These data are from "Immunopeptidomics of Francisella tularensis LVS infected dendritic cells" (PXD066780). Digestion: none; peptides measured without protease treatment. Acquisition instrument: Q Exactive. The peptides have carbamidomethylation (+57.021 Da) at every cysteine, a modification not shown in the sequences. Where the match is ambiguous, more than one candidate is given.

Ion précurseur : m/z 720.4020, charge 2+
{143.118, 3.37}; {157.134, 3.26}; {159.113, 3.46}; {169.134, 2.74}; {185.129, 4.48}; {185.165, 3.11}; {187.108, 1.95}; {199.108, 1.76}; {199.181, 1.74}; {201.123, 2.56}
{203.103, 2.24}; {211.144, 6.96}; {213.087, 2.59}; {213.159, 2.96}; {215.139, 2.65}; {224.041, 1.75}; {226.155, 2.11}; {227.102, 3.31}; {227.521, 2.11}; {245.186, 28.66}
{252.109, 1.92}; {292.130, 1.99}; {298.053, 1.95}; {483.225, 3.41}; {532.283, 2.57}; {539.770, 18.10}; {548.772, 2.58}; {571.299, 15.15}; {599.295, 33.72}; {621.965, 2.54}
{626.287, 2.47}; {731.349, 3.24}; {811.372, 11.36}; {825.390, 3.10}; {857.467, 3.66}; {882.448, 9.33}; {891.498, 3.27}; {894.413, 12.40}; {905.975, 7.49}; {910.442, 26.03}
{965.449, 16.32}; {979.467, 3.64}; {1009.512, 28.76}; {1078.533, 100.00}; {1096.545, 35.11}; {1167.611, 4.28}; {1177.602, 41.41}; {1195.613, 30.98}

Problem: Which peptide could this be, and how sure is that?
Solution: IAYNHPDVVSVIL
ID confidence: 0.99

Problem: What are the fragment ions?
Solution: 157.134 -> a_2, 159.113 -> int VS-CO, 185.129 -> b_2, 185.165 -> int VI-CO, 187.108 -> int VS, 213.087 -> int PD, 213.159 -> int VI, 245.186 -> y_2, 252.109 -> int NH, 539.770 -> b_10-H2O++, 548.772 -> b_10++, 571.299 -> a_5, 599.295 -> b_5, 811.372 -> b_7, 882.448 -> a_8, 910.442 -> b_8, 1009.512 -> b_9, 1078.533 -> b_10-H2O, 1096.545 -> b_10, 1167.611 -> a_11, 1177.602 -> b_11-H2O, 1195.613 -> b_11